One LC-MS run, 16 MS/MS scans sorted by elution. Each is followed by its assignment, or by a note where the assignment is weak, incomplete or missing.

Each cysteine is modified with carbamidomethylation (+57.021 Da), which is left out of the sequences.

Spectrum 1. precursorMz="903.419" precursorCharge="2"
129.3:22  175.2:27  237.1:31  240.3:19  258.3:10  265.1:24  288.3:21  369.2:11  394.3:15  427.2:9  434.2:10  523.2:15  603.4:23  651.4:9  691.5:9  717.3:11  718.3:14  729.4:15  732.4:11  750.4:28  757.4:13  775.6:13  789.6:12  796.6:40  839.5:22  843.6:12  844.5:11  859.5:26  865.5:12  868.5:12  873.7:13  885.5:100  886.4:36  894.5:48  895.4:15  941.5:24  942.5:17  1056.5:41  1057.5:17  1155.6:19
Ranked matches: {"TYEEKVNSHN[Deamidated]GEELR": "tentative", "TYEEKVN[Deamidated]SHNGEELR": "tentative"}
Same sequence; the site is what is uncertain.
Measured neutral mass: 1804.823 Da
Annotation for the leading candidate: 175.2 [y1] | 288.3 [y2] | 603.4 [y5] | 718.3 [y6] | 1056.5 [y9] | 1155.6 [y10] | 265.1 [b2] | 394.3 [b3] | 523.2 [b4] | 651.4 [b5] | 750.4 [b6] | 732.4 [b6-H2O] | 237.1 [a2] | 894.5 [p-H2O++] | 1057.5 [y9 isotope]

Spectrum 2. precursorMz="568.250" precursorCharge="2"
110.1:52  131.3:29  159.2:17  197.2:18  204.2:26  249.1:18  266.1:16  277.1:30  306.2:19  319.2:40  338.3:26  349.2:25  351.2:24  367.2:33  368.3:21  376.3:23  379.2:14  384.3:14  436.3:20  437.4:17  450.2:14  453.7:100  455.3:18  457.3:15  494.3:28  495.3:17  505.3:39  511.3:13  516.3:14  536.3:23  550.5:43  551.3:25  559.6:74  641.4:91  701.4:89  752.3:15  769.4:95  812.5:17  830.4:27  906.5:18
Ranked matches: {"NDHQFTW[Dioxidation]R": "fairly confident"}
Modifications: dioxidation on W7
Explained intensity: 46%
Measured neutral mass: 1134.485 Da
Annotation: 494.3 [y3] | 641.4 [y4] | 769.4 [y5] | 906.5 [y6] | 453.7 [y6++] | 511.3 [y7++] | 367.2 [b3] | 495.3 [b4] | 752.3 [y5-NH3] | 349.2 [b3-H2O] | 376.3 [y2-NH3 or y5-H2O++] | 559.6 [p-H2O++] | 110.1 [immonium H]

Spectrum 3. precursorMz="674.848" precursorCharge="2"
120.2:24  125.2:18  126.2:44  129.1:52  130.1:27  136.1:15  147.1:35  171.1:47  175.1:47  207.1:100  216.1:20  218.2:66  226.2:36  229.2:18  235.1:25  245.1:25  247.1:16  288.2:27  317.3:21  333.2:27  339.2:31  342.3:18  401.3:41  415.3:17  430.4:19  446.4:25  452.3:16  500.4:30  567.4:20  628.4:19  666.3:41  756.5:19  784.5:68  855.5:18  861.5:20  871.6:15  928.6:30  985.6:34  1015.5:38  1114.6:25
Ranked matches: {"[Acetyl]-KYCAPQIIDAK": "leaning", "K[Acetyl]YCAPQIIDAK": "doubtful"}
Same sequence; the site is what is uncertain.
Measured neutral mass: 1347.681 Da
Annotation for the leading candidate: 147.1 [y1] | 218.2 [y2] | 333.2 [y3] | 446.4 [y4] | 784.5 [y7] | 855.5 [y8] | 1015.5 [y9] | 171.1 [b1] | 452.3 [b7++] | 129.1 [y1-H2O] | 317.3 [b2-NH3] | 1114.6 [b9-NH3] | 666.3 [p-H2O++] | 136.1 [immonium Y]

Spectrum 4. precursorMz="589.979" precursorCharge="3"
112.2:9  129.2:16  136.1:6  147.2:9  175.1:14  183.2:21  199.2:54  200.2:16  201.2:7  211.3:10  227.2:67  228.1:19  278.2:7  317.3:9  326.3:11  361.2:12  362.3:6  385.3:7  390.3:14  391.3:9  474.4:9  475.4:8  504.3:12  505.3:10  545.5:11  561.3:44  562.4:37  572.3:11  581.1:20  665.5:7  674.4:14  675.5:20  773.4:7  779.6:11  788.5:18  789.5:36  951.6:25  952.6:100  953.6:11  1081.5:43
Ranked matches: {"[Delta:H(2)C(2)]-IADLKGQNEDQNVGIK": "tentative"}
Measured neutral mass: 1766.915 Da
Annotation: 147.2 [y1] | 317.3 [y3] | 773.4 [y7] | 665.5 [y12++] | 779.6 [y14++] | 211.3 [b2] | 326.3 [b3] | 129.2 [y1-H2O] | 112.2 [a1] | 183.2 [a2]

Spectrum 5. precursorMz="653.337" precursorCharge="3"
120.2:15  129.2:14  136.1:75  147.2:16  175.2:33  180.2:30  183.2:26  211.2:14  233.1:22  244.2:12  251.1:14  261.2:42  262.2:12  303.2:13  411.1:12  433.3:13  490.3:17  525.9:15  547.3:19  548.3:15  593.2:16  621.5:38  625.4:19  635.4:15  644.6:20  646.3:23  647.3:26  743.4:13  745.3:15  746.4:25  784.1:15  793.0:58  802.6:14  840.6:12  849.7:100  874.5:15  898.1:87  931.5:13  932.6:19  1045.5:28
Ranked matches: {"YPIVRPQETQVVDEQ[Deamidated]R": "tentative", "YPIVRPQETQ[Deamidated]VVDEQR": "doubtful"}
Same sequence; the site is what is uncertain.
Measured neutral mass: 1956.989 Da
Annotation for the leading candidate: 175.2 [y1] | 433.3 [y3] | 548.3 [y4] | 647.3 [y5] | 746.4 [y6] | 874.5 [y7] | 743.4 [y12++] | 793.0 [y13++] | 849.7 [y14++] | 898.1 [y15++] | 261.2 [b2] | 784.1 [y13-H2O++] | 840.6 [y14-H2O++] | 233.1 [a2] | 136.1 [immonium Y]

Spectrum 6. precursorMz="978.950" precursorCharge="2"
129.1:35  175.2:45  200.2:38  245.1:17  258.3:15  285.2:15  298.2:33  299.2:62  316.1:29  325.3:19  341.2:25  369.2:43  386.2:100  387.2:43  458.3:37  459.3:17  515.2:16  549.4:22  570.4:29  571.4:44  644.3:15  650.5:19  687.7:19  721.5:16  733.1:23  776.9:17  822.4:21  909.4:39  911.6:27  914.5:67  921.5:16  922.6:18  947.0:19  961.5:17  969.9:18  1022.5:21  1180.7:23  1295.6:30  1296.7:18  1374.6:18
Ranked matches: {"EDAAQFN[Deamidated]GTLSTATYPNR": "confident"}
Modifications: deamidation on N7
Explained intensity: 52%
Measured neutral mass: 1955.885 Da
Annotation: 175.2 [y1] | 386.2 [y3] | 549.4 [y4] | 650.5 [y5] | 822.4 [y7] | 909.4 [y8] | 1022.5 [y9] | 1180.7 [y11] | 1295.6 [y12] | 914.5 [y17++] | 245.1 [b2] | 316.1 [b3] | 515.2 [b5] | 776.9 [y14-H2O++] | 298.2 [b3-H2O] | 644.3 [b6-H2O] | 369.2 [b4-H2O or y3-NH3] | 969.9 [p-H2O++] | 1296.7 [y12 isotope]

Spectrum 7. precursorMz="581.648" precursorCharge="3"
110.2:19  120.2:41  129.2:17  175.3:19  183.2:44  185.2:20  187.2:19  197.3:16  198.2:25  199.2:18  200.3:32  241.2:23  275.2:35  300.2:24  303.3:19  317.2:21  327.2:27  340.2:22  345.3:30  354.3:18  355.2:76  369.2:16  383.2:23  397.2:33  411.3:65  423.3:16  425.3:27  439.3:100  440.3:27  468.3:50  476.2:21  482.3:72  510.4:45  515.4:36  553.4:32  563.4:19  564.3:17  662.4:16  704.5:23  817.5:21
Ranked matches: {"[Delta:H(2)C(2)]-LYAIHGTNANFGIGLR": "tentative"}
Measured neutral mass: 1741.922 Da
Annotation: 175.3 [y1] | 345.3 [y3] | 515.4 [y5] | 662.4 [y6] | 303.3 [b2] | 327.2 [y3-H2O] | 275.2 [a2] | 110.2 [immonium H] | 120.2 [immonium F]

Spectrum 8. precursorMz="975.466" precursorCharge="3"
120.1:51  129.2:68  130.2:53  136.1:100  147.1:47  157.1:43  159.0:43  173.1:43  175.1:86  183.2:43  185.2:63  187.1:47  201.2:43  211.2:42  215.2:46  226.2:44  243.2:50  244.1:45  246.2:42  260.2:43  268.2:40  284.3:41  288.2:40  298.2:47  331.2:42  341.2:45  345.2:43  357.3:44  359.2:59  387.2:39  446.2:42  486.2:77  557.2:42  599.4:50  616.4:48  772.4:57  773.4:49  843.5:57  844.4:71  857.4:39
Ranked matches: unidentified
Measured neutral mass: 2923.376 Da

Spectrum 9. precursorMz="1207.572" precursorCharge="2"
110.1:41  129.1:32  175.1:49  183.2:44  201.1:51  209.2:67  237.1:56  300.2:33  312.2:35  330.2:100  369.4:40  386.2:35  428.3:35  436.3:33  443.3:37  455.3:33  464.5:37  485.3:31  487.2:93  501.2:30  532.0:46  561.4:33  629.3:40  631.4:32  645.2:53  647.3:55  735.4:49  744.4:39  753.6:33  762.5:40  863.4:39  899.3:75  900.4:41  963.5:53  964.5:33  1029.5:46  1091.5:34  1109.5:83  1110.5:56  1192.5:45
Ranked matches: {"EAEIMAVFHYIPLHDCPAGDK selected as M+1": "confident"}
Modifications: only the fixed ones
Explained intensity: 48%
Measured neutral mass: 2413.129 Da (M+1 peak)
Annotation: 487.2 [y5] | 647.3 [y6] | 899.3 [y8] | 1109.5 [y10] | 201.1 [b2] | 330.2 [b3] | 443.3 [b4] | 645.2 [b6] | 744.4 [b7] | 129.1 [y1-H2O] | 183.2 [b2-H2O] | 312.2 [b3-H2O] | 863.4 [a8] | 110.1 [immonium H] | 900.4 [y8 isotope] | 1110.5 [y10 isotope]

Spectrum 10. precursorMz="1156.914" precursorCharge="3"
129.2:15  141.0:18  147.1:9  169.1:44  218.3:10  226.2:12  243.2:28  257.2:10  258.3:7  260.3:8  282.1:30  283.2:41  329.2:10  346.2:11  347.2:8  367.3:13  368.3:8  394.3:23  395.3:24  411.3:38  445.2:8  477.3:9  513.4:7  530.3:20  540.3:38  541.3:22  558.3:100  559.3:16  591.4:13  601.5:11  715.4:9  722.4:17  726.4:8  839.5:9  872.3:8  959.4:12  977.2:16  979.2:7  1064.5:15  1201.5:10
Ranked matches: {"[Delta:H(2)C(2)]-AANKFPAIIYGGSEAPIAIELDHDQVMNMQAK": "fairly confident"}
Modifications: an acetaldehyde adduct on the N-terminus
Explained intensity: 72%
Measured neutral mass: 3467.720 Da
Annotation: 147.1 [y1] | 218.3 [y2] | 346.2 [y3] | 477.3 [y4] | 591.4 [y5] | 722.4 [y6] | 1064.5 [y9] | 1201.5 [y10] | 601.5 [y10++] | 715.4 [y12++] | 872.3 [y15++] | 977.2 [y17++] | 169.1 [b2] | 283.2 [b3] | 411.3 [b4] | 558.3 [b5] | 726.4 [b7] | 839.5 [b8] | 129.2 [y1-H2O] | 329.2 [y3-NH3] | 394.3 [b4-NH3] | 540.3 [b5-H2O] | 141.0 [a2] | 530.3 [a5] | 559.3 [b5 isotope]

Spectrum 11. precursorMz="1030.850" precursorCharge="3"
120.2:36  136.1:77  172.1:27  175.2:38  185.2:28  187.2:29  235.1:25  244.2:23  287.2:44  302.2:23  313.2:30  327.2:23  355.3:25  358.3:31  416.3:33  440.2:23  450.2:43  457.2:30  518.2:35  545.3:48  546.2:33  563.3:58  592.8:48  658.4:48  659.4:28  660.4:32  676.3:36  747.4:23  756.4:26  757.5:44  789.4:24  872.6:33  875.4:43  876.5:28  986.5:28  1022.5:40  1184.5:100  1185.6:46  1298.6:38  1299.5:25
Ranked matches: {"NGDYLILDAVN[Deamidated]NQVYVNPTNDVIEQLR": "doubtful", "NGDYLILDAVNN[Deamidated]QVYVNPTNDVIEQLR": "doubtful", "NGDYLILDAVNNQ[Deamidated]VYVNPTNDVIEQLR": "doubtful", "NGDYLILDAVNNQVYVN[Deamidated]PTNDVIEQLR": "doubtful"}
Same sequence; the site is what is uncertain.
Measured neutral mass: 3089.528 Da
Annotation for the leading candidate: 175.2 [y1] | 416.3 [y3] | 545.3 [y4] | 658.4 [y5] | 757.5 [y6] | 872.6 [y7] | 986.5 [y8] | 1184.5 [y10] | 592.8 [y10++] | 1298.6 [y11] | 172.1 [b2] | 287.2 [b3] | 450.2 [b4] | 563.3 [b5] | 676.3 [b6] | 789.4 [b7] | 136.1 [immonium Y] | 1185.6 [y10 isotope] | 1299.5 [y11 isotope]

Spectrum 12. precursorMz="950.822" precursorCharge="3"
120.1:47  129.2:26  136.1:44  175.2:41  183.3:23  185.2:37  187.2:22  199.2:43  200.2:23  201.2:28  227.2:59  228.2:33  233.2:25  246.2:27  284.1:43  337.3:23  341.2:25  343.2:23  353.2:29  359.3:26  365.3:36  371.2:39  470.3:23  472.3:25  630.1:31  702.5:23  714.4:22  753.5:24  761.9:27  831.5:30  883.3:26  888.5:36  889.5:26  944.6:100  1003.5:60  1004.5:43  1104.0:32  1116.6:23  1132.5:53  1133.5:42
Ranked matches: {"LAEFAASLVSPGESVFIEN[Deamidated]GSSNALLAR": "fairly confident"}
Modifications: deamidation on N19
Explained intensity: 40%
Measured neutral mass: 2849.444 Da
Annotation: 175.2 [y1] | 246.2 [y2] | 359.3 [y3] | 472.3 [y4] | 831.5 [y8] | 888.5 [y9] | 1003.5 [y10] | 1132.5 [y11] | 883.3 [y17++] | 185.2 [b2] | 341.2 [y3-H2O] | 120.1 [immonium F] | 889.5 [y9 isotope] | 1004.5 [y10 isotope] | 1133.5 [y11 isotope]

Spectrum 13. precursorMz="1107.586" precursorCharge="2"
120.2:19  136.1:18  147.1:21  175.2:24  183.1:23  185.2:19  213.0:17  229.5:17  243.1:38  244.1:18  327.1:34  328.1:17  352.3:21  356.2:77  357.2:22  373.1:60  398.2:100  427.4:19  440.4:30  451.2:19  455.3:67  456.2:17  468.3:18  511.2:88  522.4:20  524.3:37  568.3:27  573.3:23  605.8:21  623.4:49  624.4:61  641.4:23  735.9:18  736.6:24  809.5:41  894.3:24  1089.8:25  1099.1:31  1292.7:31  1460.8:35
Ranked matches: {"[Delta:H(2)C(2)]-TAQALLQGLGGLDTLYAEPEK": "fairly confident"}
Modifications: an acetaldehyde adduct on the N-terminus
Explained intensity: 47%
Measured neutral mass: 2213.157 Da
Annotation: 147.1 [y1] | 373.1 [y3] | 573.3 [y5] | 1292.7 [y12] | 327.1 [b3] | 398.2 [b4] | 511.2 [b5] | 624.4 [b6] | 809.5 [b8] | 356.2 [y3-NH3] | 1460.8 [b15-H2O] | 136.1 [immonium Y] | 357.2 [y3-NH3 isotope]

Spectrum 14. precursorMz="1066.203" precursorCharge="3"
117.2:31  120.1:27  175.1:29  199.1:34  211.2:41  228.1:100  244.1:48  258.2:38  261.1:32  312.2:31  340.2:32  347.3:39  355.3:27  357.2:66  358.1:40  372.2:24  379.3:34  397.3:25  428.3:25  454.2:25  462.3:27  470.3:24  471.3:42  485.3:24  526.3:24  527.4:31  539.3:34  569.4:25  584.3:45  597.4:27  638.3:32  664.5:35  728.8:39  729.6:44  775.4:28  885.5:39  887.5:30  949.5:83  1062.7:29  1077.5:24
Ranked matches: {"VQENIEAVNTVLEEIDAHEIPTLM[Oxidation]VMNK selected as M+1": "leaning", "VQENIEAVNTVLEEIDAHEIPTLMVM[Oxidation]NK selected as M+1": "doubtful"}
Same sequence; the site is what is uncertain.
Measured neutral mass: 3195.587 Da (M+1 peak)
Annotation for the leading candidate: 261.1 [y2] | 638.3 [y5] | 949.5 [y8] | 1062.7 [y9] | 228.1 [b2] | 357.2 [b3] | 471.3 [b4] | 584.3 [b5] | 454.2 [b4-NH3]

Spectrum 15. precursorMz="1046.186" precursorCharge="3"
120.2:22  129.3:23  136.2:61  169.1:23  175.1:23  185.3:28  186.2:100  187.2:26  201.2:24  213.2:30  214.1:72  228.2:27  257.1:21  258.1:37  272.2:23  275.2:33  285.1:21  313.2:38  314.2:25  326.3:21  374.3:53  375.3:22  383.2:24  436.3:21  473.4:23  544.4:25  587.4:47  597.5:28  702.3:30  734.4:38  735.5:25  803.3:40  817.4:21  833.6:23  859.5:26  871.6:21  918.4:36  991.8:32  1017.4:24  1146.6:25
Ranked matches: {"NVVGNLILSAEHQGGNICIEVTDDGAGLNR selected as M+1": "tentative", "NVVGNLILSAEHQGGN[Deamidated]ICIEVTDDGAGLNR": "doubtful", "NVVGNLILSAEHQ[Deamidated]GGNICIEVTDDGAGLNR": "doubtful"}
Measured neutral mass: 3135.536 Da (M+1 peak)
Annotation for the leading candidate: 175.1 [y1] | 587.4 [y6] | 702.3 [y7] | 817.4 [y8] | 918.4 [y9] | 1017.4 [y10] | 1146.6 [y11] | 214.1 [b2] | 313.2 [b3] | 597.5 [b6] | 272.2 [y2-NH3] | 186.2 [a2] | 285.1 [a3]

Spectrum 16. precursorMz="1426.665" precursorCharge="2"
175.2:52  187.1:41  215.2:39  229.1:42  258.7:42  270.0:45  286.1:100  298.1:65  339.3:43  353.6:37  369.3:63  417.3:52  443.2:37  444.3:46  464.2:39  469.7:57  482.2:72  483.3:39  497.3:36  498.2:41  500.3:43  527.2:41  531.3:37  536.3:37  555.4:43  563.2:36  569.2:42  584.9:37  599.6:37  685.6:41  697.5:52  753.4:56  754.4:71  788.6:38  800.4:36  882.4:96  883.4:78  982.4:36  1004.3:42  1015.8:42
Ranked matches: {"EGVITVEDGTGLQDELDVVEGMQ[Deamidated]FDR": "tentative", "EGVITVEDGTGLQDELDVVEGMQFDR selected as M+1": "doubtful"}
Deamidation and a 13C precursor both add about 1 Da.
Measured neutral mass: 2851.315 Da
Annotation for the leading candidate: 175.2 [y1] | 697.5 [y5] | 754.4 [y6] | 982.4 [y8] | 187.1 [b2] | 286.1 [b3] | 500.3 [b5] | 882.4 [b9-H2O]

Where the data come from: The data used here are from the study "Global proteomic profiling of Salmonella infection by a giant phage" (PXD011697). The biological source of the sample is Salmonella phage SPN3US. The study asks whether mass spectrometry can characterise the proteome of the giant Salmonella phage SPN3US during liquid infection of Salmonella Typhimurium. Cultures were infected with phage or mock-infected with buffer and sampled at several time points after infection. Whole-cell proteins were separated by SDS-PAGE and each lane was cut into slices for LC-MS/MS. Sample conditions: material: cells; medium: M9CA medium with glucose. Cleavage enzyme: trypsin. Data acquired on Orbitrap Fusion Lumos. Fragments were measured at unit resolution, so match them within 0.5 m/z.